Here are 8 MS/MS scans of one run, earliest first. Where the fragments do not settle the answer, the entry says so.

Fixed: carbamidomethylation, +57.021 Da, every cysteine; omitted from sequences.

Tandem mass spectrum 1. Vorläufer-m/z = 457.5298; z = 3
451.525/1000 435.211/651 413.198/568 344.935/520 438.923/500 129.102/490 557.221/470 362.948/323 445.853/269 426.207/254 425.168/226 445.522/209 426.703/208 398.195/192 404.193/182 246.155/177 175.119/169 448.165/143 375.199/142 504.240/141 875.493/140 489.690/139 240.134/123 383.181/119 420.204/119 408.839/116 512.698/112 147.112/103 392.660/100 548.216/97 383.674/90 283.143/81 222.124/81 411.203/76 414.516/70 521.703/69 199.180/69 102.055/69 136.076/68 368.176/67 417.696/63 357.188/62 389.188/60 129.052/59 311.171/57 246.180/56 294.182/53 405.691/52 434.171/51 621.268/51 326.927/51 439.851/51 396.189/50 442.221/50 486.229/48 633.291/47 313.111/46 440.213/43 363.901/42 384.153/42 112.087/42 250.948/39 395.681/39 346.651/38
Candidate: EKAEEIEEEAR + a calcium ion in place of two protons (+37.947 Da) (site open), 90%
Source protein: Global transcriptional regulator CodY (codY, A0ABM5LW92)
Measured neutral mass: 1369.568 Da
Ions assigned:
451.525/1000(precursor-H2O+++) 435.211/651(none) 413.198/568(none) 344.935/520(none) 438.923/500(none) 129.102/490(none) 557.221/470(y9++) 362.948/323(none) 445.853/269(none) 426.207/254(none) 425.168/226(b7-H2O++) 445.522/209(none) 426.703/208(none) 398.195/192(none) 404.193/182(none) 246.155/177(y2+) 175.119/169(y1+) 448.165/143(none) 375.199/142(y3+) 504.240/141(y4+) 875.493/140(none) 489.690/139(b8-H2O++) 240.134/123(b2-H2O+) 383.181/119(none) 420.204/119(none) 408.839/116(none) 512.698/112(y8-H2O++) 147.112/103(none) 392.660/100(none) 548.216/97(y9-H2O++) 383.674/90(none) 283.143/81(none) 222.124/81(none) 411.203/76(none) 414.516/70(y10+++) 521.703/69(y8++) 199.180/69(none) 102.055/69(a1+) 136.076/68(none) 368.176/67(none) 417.696/63(none) 357.188/62(y3-H2O+) 389.188/60(none) 129.052/59(none) 311.171/57(b3-H2O+) 246.180/56(none) 294.182/53(none) 405.691/52(none) 434.171/51(b7++) 621.268/51(y10++) 326.927/51(none) 439.851/51(none) 396.189/50(none) 442.221/50(none) 486.229/48(y4-H2O+) 633.291/47(y5+) 313.111/46(b5++) 440.213/43(none) 363.901/42(none) 384.153/42(none) 112.087/42(R-NH3 immonium) 250.948/39(none) 395.681/39(none) 346.651/38(none)

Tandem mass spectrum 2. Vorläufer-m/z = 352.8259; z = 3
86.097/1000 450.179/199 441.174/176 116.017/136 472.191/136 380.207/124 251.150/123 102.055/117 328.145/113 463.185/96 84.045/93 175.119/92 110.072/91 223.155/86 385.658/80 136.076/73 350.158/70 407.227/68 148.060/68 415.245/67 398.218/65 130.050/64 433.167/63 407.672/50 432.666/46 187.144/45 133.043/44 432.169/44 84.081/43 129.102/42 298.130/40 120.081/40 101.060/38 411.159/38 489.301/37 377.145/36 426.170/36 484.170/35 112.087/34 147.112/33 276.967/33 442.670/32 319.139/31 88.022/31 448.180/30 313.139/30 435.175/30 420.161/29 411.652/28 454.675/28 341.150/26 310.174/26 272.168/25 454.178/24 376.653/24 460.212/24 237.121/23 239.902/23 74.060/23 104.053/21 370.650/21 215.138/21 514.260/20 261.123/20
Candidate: not identified
Measured neutral mass: 1055.456 Da

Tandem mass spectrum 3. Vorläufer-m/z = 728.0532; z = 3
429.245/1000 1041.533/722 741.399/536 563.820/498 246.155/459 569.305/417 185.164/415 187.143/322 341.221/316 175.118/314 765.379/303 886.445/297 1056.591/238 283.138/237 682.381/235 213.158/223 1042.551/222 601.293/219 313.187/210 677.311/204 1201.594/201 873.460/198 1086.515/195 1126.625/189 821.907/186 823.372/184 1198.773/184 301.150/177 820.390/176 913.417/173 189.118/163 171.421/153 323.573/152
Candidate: VLQALQTGGLCPANW[Oxidation]KPGQK, 40%
Measured neutral mass: 2181.138 Da
Ions assigned:
429.245/1000(y4+) 1041.533/722(y9+) 741.399/536(none) 563.820/498(none) 246.155/459(none) 569.305/417(none) 185.164/415(a2+) 187.143/322(none) 341.221/316(b3+) 175.118/314(none) 765.379/303(y14++) 886.445/297(none) 1056.591/238(none) 283.138/237(internal-PAN) 682.381/235(none) 213.158/223(b2+) 1042.551/222(none) 601.293/219(y10++) 313.187/210(internal-LQA) 677.311/204(none) 1201.594/201(y10+) 873.460/198(y7+) 1086.515/195(none) 1126.625/189(none) 821.907/186(none) 823.372/184(none) 1198.773/184(none) 301.150/177(none) 820.390/176(y15-H2O++) 913.417/173(none) 189.118/163(none) 171.421/153(none) 323.573/152(none)

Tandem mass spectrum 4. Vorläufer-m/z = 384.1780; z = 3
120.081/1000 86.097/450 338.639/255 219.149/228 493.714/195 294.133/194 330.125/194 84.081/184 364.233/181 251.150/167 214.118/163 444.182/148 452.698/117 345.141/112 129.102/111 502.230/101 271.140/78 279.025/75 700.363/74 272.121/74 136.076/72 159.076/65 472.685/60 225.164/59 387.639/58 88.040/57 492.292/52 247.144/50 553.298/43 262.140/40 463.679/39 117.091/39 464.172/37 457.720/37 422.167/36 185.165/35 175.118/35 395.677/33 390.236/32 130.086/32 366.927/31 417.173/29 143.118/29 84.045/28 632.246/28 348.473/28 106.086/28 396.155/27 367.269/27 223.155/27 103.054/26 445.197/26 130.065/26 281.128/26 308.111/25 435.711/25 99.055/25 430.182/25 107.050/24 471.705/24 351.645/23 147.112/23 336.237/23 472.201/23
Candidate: no reliable match
Measured neutral mass: 1149.512 Da

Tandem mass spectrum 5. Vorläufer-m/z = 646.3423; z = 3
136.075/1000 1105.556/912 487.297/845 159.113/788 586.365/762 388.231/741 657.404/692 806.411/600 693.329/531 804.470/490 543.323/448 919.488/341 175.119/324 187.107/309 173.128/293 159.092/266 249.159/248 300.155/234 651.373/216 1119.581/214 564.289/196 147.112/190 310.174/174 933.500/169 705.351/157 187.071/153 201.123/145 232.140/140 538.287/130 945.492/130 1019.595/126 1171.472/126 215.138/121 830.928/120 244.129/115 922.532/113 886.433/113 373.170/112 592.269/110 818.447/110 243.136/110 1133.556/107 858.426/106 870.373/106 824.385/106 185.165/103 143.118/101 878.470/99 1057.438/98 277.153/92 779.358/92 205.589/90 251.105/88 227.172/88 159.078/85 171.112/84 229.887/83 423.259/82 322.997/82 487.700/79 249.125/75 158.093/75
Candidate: LYKN[Deamidated]GQIGEEFAVVGVGR, 85%; alternatively LYKNGQ[Deamidated]IGEEFAVVGVGR, 5%
Intensity explained: 53%
Bonds covered: 11 of 17
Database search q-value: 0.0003
Source protein: Glucose-6-phosphate 1-dehydrogenase (zwf, A0ABN3ZDJ3)
Measured neutral mass: 1936.005 Da
Residues the ladder does not order: L1-Y2, K3-Q6, G8-E9, G15-V16
Ions assigned (first sequence):
136.075/1000(Y immonium) 1105.556/912(a10+) 487.297/845(y5+) 159.113/788(none) 586.365/762(y6+) 388.231/741(y4+) 657.404/692(y7+) 806.411/600(none) 693.329/531(none) 804.470/490(y8+) 543.323/448(none) 919.488/341(none) 175.119/324(y1+) 187.107/309(none) 173.128/293(none) 159.092/266(none) 249.159/248(a2+) 300.155/234(internal-IGE) 651.373/216(none) 1119.581/214(y11+) 564.289/196(none) 147.112/190(none) 310.174/174(none) 933.500/169(y9+) 705.351/157(b6+) 187.071/153(internal-GE) 201.123/145(none) 232.140/140(y2+) 538.287/130(none) 945.492/130(none) 1019.595/126(none) 1171.472/126(none) 215.138/121(none) 830.928/120(y16++) 244.129/115(internal-KN[Deamidated]) 922.532/113(none) 886.433/113(none) 373.170/112(none) 592.269/110(none) 818.447/110(b7+) 243.136/110(none) 1133.556/107(b10+) 858.426/106(b8-NH3+) 870.373/106(none) 824.385/106(none) 185.165/103(none) 143.118/101(internal-IG-CO) 878.470/99(none) 1057.438/98(none) 277.153/92(b2+) 779.358/92(none) 205.589/90(none) 251.105/88(none) 227.172/88(none) 159.078/85(none) 171.112/84(internal-IG) 229.887/83(none) 423.259/82(none) 322.997/82(none) 487.700/79(none) 249.125/75(none) 158.093/75(y1-NH3+)

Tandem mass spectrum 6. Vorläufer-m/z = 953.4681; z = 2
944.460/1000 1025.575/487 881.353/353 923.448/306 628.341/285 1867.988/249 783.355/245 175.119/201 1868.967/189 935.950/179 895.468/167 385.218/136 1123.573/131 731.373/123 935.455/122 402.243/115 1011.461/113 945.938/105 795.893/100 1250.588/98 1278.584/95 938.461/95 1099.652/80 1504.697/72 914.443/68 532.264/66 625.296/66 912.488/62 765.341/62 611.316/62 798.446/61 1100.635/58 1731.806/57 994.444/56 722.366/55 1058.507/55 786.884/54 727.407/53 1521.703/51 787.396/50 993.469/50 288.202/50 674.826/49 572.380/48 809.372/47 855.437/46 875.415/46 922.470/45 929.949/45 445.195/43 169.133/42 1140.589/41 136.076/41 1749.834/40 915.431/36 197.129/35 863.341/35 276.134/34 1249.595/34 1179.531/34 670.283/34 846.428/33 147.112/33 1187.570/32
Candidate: SVEELVADLNAVPENIR with a potassium ion in place of a proton (+37.956 Da); the site is not settled, 90%
Source protein: Superoxide dismutase (BATR1942_10825, A0ABM5LYY9)
Measured neutral mass: 1904.922 Da
Ions assigned:
944.460/1000(precursor-H2O++) 1025.575/487(y9+) 881.353/353(b8+) 923.448/306(none) 628.341/285(y5+) 1867.988/249(none) 783.355/245(none) 175.119/201(y1+) 1868.967/189(none) 935.950/179(none) 895.468/167(y8-NH3+) 385.218/136(y3-NH3+) 1123.573/131(none) 731.373/123(y13++) 935.455/122(none) 402.243/115(y3+) 1011.461/113(none) 945.938/105(none) 795.893/100(y14++) 1250.588/98(none) 1278.584/95(b12+) 938.461/95(none) 1099.652/80(none) 1504.697/72(b14+) 914.443/68(none) 532.264/66(none) 625.296/66(y11++) 912.488/62(y8+) 765.341/62(none) 611.316/62(y5-NH3+) 798.446/61(y7+) 1100.635/58(none) 1731.806/57(b16+) 994.444/56(b9+) 722.366/55(y13-H2O++) 1058.507/55(none) 786.884/54(y14-H2O++) 727.407/53(y6+) 1521.703/51(none) 787.396/50(y14-NH3++) 993.469/50(none) 288.202/50(y2+) 674.826/49(y12++) 572.380/48(none) 809.372/47(none) 855.437/46(none) 875.415/46(none) 922.470/45(none) 929.949/45(none) 445.195/43(b4+) 169.133/42(internal-VP-CO) 1140.589/41(none) 136.076/41(none) 1749.834/40(none) 915.431/36(none) 197.129/35(internal-VP) 863.341/35(b8-H2O+) 276.134/34(none) 1249.595/34(y11+) 1179.531/34(b11+) 670.283/34(none) 846.428/33(none) 147.112/33(none) 1187.570/32(none)

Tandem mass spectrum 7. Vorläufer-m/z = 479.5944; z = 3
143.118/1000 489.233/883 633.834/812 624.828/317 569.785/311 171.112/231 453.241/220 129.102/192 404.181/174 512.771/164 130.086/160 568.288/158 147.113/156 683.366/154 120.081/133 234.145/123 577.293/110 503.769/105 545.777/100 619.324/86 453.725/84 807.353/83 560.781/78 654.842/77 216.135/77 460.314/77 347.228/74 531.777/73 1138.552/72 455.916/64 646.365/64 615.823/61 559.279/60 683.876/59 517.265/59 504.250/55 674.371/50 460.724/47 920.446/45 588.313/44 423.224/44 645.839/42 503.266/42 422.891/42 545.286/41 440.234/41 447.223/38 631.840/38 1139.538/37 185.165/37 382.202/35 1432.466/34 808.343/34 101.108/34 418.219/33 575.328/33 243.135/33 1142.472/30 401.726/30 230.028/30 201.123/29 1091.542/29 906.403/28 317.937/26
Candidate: AVLELAGVADILSK + a calcium ion in place of two protons (+37.947 Da) (site open), 90%
Source protein: Small ribosomal subunit protein uS5 (rpsE, A0ABM5M3T8)
Measured neutral mass: 1435.761 Da
Ions assigned:
143.118/1000(a2+) 489.233/883(none) 633.834/812(y12++) 624.828/317(y12-H2O++) 569.785/311(none) 171.112/231(b2+) 453.241/220(none) 129.102/192(y1-H2O+) 404.181/174(none) 512.771/164(y10++) 130.086/160(y1-NH3+) 568.288/158(y11-H2O++) 147.113/156(y1+) 683.366/154(y13++) 120.081/133(none) 234.145/123(y2+) 577.293/110(y11++) 503.769/105(y10-H2O++) 545.777/100(none) 619.324/86(none) 453.725/84(none) 807.353/83(none) 560.781/78(none) 654.842/77(none) 216.135/77(y2-H2O+) 460.314/77(y4+) 347.228/74(y3+) 531.777/73(none) 1138.552/72(none) 455.916/64(y13+++) 646.365/64(none) 615.823/61(none) 559.279/60(none) 683.876/59(none) 517.265/59(none) 504.250/55(none) 674.371/50(none) 460.724/47(none) 920.446/45(none) 588.313/44(none) 423.224/44(y12+++ M+1) 645.839/42(none) 503.266/42(none) 422.891/42(y12+++) 545.286/41(none) 440.234/41(none) 447.223/38(y9-H2O++) 631.840/38(none) 1139.538/37(none) 185.165/37(none) 382.202/35(none) 1432.466/34(none) 808.343/34(none) 101.108/34(K immonium) 418.219/33(none) 575.328/33(none) 243.135/33(internal-LE) 1142.472/30(none) 401.726/30(none) 230.028/30(none) 201.123/29(internal-LS) 1091.542/29(none) 906.403/28(none) 317.937/26(none)

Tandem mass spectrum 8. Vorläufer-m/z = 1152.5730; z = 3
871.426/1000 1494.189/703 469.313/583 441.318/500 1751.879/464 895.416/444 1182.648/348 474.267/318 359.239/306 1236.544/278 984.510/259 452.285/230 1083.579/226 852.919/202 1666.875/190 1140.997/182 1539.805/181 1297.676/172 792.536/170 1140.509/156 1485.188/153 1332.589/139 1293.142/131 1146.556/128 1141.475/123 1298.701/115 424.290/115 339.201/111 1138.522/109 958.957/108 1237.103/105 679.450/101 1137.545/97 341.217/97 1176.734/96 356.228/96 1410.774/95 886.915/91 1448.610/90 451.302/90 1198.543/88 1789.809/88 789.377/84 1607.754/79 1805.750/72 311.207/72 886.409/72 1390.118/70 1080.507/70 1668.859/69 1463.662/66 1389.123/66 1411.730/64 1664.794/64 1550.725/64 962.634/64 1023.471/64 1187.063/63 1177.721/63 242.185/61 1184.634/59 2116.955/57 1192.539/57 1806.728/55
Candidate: KLNIPIIGIVDTNCDPDEIDVVIPANDDAIR + a calcium ion in place of two protons (+37.947 Da) (site open), 90%
Source protein: Small ribosomal subunit protein uS2 (rpsB, A0ABM5LWD6)
Measured neutral mass: 3454.697 Da
Ions assigned:
871.426/1000(y8+) 1494.189/703(y27++) 469.313/583(b4+) 441.318/500(a4+) 1751.879/464(none) 895.416/444(y16++) 1182.648/348(y11+) 474.267/318(y4+) 359.239/306(y3+) 1236.544/278(none) 984.510/259(y9+) 452.285/230(b4-NH3+) 1083.579/226(y10+) 852.919/202(none) 1666.875/190(b15+) 1140.997/182(none) 1539.805/181(y14+) 1297.676/172(y12+) 792.536/170(b7+) 1140.509/156(none) 1485.188/153(y27-H2O++) 1332.589/139(y24++) 1293.142/131(b23++) 1146.556/128(precursor-H2O+++) 1141.475/123(none) 1298.701/115(none) 424.290/115(none) 339.201/111(b3-NH3+) 1138.522/109(none) 958.957/108(b17++) 1237.103/105(none) 679.450/101(b6+) 1137.545/97(b20++) 341.217/97(internal-LNI) 1176.734/96(b11+) 356.228/96(b3+) 1410.774/95(y13+) 886.915/91(y16-NH3++) 1448.610/90(none) 451.302/90(b4-H2O+) 1198.543/88(none) 1789.809/88(y16+) 789.377/84(none) 1607.754/79(y29++) 1805.750/72(none) 311.207/72(none) 886.409/72(y16-H2O++) 1390.118/70(none) 1080.507/70(none) 1668.859/69(none) 1463.662/66(none) 1389.123/66(y25++) 1411.730/64(none) 1664.794/64(none) 1550.725/64(y28++) 962.634/64(b9+) 1023.471/64(b18++) 1187.063/63(b21++) 1177.721/63(none) 242.185/61(b2+) 1184.634/59(none) 2116.955/57(none) 1192.539/57(none) 1806.728/55(none)

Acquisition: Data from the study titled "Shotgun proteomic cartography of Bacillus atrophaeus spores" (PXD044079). Species of origin: Bacillus atrophaeus ATCC 9372. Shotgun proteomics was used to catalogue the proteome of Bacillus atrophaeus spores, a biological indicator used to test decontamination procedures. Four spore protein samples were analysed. Experimental condition: strain: ATCC 9372; material: spores; extract: SDS-PAGE single band, trypsin digest. Proteolytic enzyme: trypsin. The data come from Q Exactive HF.